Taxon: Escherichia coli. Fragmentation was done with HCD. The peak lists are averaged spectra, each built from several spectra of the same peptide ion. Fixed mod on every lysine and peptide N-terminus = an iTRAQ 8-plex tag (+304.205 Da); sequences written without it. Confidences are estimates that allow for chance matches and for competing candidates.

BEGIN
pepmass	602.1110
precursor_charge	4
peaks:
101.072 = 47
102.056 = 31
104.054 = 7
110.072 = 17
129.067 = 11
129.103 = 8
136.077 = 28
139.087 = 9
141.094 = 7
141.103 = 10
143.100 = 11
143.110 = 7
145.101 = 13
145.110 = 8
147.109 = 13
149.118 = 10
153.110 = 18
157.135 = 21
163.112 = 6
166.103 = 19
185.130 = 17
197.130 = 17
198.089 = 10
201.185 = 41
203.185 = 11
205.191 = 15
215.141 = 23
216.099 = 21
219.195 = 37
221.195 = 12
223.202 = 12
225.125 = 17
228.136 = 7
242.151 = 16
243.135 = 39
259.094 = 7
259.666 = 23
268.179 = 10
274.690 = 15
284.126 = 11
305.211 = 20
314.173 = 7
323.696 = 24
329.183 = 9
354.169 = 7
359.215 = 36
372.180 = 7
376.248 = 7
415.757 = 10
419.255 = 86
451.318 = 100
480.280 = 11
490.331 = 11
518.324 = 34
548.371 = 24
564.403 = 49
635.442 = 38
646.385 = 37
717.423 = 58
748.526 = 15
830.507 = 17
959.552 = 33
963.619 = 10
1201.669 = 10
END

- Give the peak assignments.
  imm(Q) at 101.072, imm(E) at 102.056, whole tag at 305.211, int(ALE) at 314.173, int(LQS) at 329.183, int(EIE-H2O) at 354.169, int(EIE) at 372.180, b1 at 419.255, y1 at 451.318, a2 at 490.331, b2 at 518.324, y2 at 564.403, y3 at 635.442, b3 at 646.385, b4 at 717.423, y4 at 748.526, b5 at 830.507, b6 at 959.552, y6 at 963.619, b8 at 1201.669

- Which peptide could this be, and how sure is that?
  NVQALEIELQSQLALK
Match confidence: secure, 99%

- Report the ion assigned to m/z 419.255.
  The annotation at m/z 419.255 is b1, which stands for the first residue (N), charge 1+.